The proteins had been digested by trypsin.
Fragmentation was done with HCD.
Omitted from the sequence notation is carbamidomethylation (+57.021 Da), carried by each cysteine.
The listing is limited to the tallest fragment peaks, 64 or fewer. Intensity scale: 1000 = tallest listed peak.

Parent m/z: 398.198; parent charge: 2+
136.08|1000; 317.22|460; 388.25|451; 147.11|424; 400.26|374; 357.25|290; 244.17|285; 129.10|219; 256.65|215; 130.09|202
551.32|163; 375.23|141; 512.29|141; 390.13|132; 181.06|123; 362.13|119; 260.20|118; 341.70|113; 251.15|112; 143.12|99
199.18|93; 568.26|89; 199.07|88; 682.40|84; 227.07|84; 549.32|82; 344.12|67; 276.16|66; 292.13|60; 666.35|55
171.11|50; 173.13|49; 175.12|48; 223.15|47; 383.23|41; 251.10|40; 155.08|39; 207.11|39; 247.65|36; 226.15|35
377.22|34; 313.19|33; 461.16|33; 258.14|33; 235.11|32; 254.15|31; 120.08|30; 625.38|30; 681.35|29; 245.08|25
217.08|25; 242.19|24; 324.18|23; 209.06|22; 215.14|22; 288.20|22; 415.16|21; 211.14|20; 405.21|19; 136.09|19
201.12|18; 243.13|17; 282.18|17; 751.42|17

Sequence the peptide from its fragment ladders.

Precursor m/z 398.198 at 2+ works out to 794.381 Da neutral mass.

y fragments, read from the C-terminus, starting with one water and one proton (19.018):
y1 147.11: +128.09 = K
y2 260.20: +113.09 = L/I
y3 317.22: +57.02 = G
y4 388.25: +71.03 = A
y5 551.32: +163.07 = Y
y6 666.35: +115.03 = D
Going from the last y ion to the whole peptide (MH+): 129.04 = E

Result: EDYAGLK, 794.381 Da (calculated). Caveat: nothing in these steps tells L from I.

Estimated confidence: 0.99
What each peak is:
  129.10 y1-H2O
  130.09 y1-NH3
  136.08 Y immonium
  143.12 internal-GL-CO
  147.11 y1
  171.11 internal-GL
  207.11 internal-YA-CO
  217.08 a2
  227.07 b2-H2O
  235.11 internal-YA
  242.19 y2-H2O
  245.08 b2
  260.20 y2
  292.13 internal-YAG
  317.22 y3
  388.25 y4
  390.13 b3-H2O
  461.16 b4-H2O
  551.32 y5
  666.35 y6